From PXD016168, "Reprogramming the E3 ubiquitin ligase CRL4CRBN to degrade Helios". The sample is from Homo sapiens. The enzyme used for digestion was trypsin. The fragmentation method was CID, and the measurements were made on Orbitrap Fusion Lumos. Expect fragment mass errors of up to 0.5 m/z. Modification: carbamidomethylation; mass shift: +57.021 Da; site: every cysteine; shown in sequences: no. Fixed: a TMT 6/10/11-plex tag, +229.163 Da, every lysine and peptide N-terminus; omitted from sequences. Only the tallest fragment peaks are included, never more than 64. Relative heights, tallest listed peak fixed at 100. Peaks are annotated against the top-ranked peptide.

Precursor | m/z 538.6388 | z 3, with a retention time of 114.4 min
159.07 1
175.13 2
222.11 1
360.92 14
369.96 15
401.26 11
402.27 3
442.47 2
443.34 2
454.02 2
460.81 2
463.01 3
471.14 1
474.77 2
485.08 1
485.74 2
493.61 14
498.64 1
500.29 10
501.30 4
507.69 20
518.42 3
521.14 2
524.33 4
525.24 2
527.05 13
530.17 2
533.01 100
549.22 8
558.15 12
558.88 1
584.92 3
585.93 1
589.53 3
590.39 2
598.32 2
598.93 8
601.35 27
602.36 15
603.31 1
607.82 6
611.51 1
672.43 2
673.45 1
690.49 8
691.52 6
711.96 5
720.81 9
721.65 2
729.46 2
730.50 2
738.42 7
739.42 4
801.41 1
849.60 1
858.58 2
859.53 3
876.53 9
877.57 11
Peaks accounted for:
175.13 → y1 +R
401.26 → y3 +PE
500.29 → y4 +V
601.35 → y5 +T
738.42 → y6 +H
369.96 → y6(2+)
463.01 → y7(2+) +W
589.53 → b3 +LVF
690.49 → b4 +T
876.53 → b5 +W
507.69 → b6(2+) +H
558.15 → b7(2+) +T
720.81 → b10(2+) +VPE
360.92 → y6-H2O(2+)
672.43 → b4-H2O
598.32 → b8-H2O(2+)
533.01 → parent-H2O(3+)
402.27 → y3 iso1
501.30 → y4 iso1
739.42 → y6 iso1
Interpretation: LVFTWHTVPER
Estimated confidence: 99%
PTMs: only the fixed ones; Molecular formula: C74[13C]4H117N18[15N]O18; Monoisotopic mass: 1612.8929 Da; Mass error: +1.1 ppm; Intensity explained: 65%; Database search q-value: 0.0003; Source protein: Polypeptide N-acetylgalactosaminyltransferase 12 (GALNT12, Q8IXK2); Position in protein: 283-293; Species: Homo sapiens; Neutral mass: 1612.895 Da; Order not fixed by the main ion series: L1-F3, P9-E10